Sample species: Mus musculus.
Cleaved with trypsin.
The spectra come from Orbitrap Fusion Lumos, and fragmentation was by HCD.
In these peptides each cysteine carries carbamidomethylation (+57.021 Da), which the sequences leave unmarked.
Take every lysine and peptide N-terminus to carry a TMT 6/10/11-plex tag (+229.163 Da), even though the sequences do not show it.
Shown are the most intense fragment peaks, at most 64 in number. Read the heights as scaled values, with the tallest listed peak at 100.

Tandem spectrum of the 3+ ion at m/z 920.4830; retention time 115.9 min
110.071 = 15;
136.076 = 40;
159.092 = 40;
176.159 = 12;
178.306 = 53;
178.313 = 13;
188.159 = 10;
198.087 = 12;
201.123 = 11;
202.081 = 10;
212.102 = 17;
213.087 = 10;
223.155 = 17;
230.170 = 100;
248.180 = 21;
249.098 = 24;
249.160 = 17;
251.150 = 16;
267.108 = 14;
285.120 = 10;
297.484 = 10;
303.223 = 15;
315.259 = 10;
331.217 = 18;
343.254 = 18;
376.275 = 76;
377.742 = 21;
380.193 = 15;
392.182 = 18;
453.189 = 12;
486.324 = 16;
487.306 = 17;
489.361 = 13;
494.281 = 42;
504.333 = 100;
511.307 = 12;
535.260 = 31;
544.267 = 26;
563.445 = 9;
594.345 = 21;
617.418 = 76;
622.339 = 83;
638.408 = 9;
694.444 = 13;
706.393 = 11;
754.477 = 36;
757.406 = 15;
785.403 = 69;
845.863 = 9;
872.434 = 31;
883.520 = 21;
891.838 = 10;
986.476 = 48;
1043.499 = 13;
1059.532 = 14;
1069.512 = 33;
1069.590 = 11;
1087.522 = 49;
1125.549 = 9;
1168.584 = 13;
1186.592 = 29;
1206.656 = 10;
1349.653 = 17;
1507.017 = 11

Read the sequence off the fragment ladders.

The precursor ion at m/z 920.4830 carries charge 3+, so its neutral mass is 2758.427 Da.

Start at 19.018 (water plus a proton) and follow the y series from the C-terminus:
y1 376.275: +357.257 = K(+229.16)
y2 504.333: +128.058 = Q
y3 617.418: +113.085 = L/I
y4 754.477: +137.059 = H
y5 883.520: +129.043 = E
y6 1069.590: +186.070 = W
Going from the last y ion to the whole peptide (MH+): 1689.84 = unidentified residues

Here is the b series, read from the N-terminus and starting from a proton (1.007):
b1 331.217: +330.210 = T with the terminal +229.16
b2 494.281: +163.064 = Y
b3 622.339: +128.058 = Q
b4 785.403: +163.064 = Y
b5 872.434: +87.031 = S
b6 986.476: +114.042 = N
b7 1087.522: +101.046 = T
b8 1186.592: +99.070 = V
b9 1349.653: +163.061 = Y

Given the precursor mass, the b ion at 1349.653 and the y ion at 1069.590 break bonds that are 341.20 apart: unidentified residues

Reading, N- to C-terminus: TYQYSNTVY[341.20]WEHLQK (unresolved stretches are given as masses). L is written for L/I.

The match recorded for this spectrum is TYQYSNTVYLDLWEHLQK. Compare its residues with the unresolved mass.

341.20 Da is LDL, whose residues add up to 341.195.
Total: 2758.437 Da calculated, 2758.427 Da from the precursor.

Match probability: 0.99
Assignments: y(1) = 376.28 | y(2) = 504.33 | y(3) = 617.42 | y(4) = 754.48 | y(4)^2 = 377.74 | y(5) = 883.52 | y(6) = 1069.59 | b(1) = 331.22 | b(2) = 494.28 | b(3) = 622.34 | b(4) = 785.40 | b(5) = 872.43 | b(6) = 986.48 | b(7) = 1087.52 | b(8) = 1186.59 | b(9) = 1349.65 | y(2)-H2O = 486.32 | y(2)-NH3 = 487.31 | b(7)-H2O = 1069.51 | b(8)-H2O = 1168.58 | a(1) = 303.22 | a(3) = 594.35 | a(4) = 757.41 | a(7) = 1059.53 | TV internal = 201.12 | SN internal = 202.08 | HL-CO internal = 223.16 | EH-H2O internal = 249.10 | HL internal = 251.15 | EH internal = 267.11 | EHL internal = 380.19 | YLD internal = 392.18 | WEH internal = 453.19 | imm H = 110.07 | imm Y = 136.08 | imm W = 159.09 | whole tag = 230.17